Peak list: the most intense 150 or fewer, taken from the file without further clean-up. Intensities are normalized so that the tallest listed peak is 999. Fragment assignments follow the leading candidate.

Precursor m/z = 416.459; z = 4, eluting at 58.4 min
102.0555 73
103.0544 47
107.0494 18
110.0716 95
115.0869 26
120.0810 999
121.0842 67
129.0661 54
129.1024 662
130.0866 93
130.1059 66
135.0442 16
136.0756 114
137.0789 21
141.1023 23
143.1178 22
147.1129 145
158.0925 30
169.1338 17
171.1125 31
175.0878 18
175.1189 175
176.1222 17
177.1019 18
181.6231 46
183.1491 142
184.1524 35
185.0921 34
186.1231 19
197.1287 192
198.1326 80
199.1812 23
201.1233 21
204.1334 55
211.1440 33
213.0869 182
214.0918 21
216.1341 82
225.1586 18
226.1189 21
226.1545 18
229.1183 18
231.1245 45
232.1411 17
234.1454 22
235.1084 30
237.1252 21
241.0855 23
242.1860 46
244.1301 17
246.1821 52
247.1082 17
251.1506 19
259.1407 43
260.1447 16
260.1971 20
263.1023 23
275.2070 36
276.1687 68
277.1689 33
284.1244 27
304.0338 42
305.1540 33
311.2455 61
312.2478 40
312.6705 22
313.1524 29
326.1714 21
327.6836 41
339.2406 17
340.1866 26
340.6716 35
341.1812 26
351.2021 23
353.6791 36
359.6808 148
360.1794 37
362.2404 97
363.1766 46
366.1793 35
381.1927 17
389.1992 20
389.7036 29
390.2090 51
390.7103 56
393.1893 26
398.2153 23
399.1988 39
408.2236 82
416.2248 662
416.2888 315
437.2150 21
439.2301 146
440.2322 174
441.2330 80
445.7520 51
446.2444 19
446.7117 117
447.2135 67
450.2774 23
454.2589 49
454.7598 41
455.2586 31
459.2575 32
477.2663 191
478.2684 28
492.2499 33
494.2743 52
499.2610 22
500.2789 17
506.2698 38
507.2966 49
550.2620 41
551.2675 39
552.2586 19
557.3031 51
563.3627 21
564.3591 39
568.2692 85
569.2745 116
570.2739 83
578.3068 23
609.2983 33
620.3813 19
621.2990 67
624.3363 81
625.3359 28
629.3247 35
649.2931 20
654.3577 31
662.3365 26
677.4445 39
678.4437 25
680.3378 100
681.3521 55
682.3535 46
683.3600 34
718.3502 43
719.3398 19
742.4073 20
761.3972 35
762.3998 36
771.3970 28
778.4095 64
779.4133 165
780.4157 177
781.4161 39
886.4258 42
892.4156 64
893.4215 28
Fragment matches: 147.1129 y1 +K, 275.2070 y2 +K, 362.2404 y3 +S, 181.6231 y3^2+, 477.2663 y4 +D, 624.3363 y5 +F, 312.6705 y5^2+, 771.3970 y6 +F, 886.4258 y7 +D, 492.2499 y8^2+ +P, 244.1301 b2 +DK, 381.1927 b3 +H, 494.2743 b4 +L, 609.2983 b5 +N(deam), 305.1540 b5^2+, 680.3378 b6 +A, 340.6716 b6^2+, 389.1992 b7^2+ +P, 892.4156 b8 +D, 446.7117 b8^2+, 129.1024 y1-H2O, 130.0866 y1-NH3, 459.2575 y4-H2O, 226.1189 b2-H2O, 363.1766 b3-H2O, 216.1341 a2, 284.1244 internal N(deam)AP, 366.1793 internal HLN(deam), 437.2150 internal HLN(deam)A, 110.0716 H immonium, 120.0810 F immonium, 121.0842 F immonium 13C, 130.1059 y1-H2O 13C, 447.2135 b8^2+ 13C, 478.2684 y4 13C, 625.3359 y5 13C, 893.4215 b8 13C
What it could be:
* DKHLN(deam)APDFFDSKK - 99%
PTMs: deamidation on N5
Theoretical neutral mass: 1661.8049 Da
Intensity explained: 37%
Bond coverage: 12 of 13
Protein's organism: Helicobacter cinaedi
Precursor neutral mass: 1661.807 Da
Stretches of unproven order: D1-K2

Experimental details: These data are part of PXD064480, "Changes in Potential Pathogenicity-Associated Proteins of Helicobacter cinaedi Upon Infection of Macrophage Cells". Sample organism: Helicobacter cinaedi CCUG 18818 = ATCC BAA-847. Proteome of Helicobacter cinaedi strain BAA-847 was profiled under standard culture conditions and after 24 h infection of M1-type macrophages derived from donor blood, to find proteins linked to pathogenicity and foam cell formation. Recorded for this sample: strain: ATCC BAA-847. Proteins were digested with trypsin. Mass spectrometer used: Q Exactive HF.